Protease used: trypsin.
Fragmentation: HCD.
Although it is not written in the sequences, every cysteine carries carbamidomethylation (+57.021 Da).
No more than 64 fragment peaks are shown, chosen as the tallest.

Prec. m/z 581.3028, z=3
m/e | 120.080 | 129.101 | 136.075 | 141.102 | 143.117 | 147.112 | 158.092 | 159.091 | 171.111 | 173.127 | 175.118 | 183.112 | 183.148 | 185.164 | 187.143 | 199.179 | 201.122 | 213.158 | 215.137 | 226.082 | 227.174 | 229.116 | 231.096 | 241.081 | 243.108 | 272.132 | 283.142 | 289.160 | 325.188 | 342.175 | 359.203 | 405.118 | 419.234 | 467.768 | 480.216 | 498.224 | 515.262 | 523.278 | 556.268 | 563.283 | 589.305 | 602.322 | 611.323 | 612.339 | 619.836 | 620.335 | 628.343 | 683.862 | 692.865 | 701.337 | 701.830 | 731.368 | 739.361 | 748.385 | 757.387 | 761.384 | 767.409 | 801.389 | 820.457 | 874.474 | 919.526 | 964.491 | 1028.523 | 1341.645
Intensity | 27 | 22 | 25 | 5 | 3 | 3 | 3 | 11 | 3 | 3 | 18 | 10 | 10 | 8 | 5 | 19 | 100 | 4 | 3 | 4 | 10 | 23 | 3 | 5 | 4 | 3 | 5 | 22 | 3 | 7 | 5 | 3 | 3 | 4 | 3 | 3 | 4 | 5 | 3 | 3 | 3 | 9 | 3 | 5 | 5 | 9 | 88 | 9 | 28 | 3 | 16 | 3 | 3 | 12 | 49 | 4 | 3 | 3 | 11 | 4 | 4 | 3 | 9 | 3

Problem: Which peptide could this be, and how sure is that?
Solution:
  DLEEPINFRLPENR, 99%

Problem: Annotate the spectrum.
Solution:
imm. F 120.08
y1-NH3 158.09
y1 175.12
a2 201.12
b2 229.12
y2-NH3 272.13
y2 289.16
int(PIN) 325.19
y4-NH3 498.22
y8++ 523.28
y10-NH3++ 619.84
y5 628.34
y11-H2O++ 683.86
y11++ 692.87
y12-H2O++ 748.39
y12++ 757.39
y6-NH3 767.41
y8-NH3 1028.52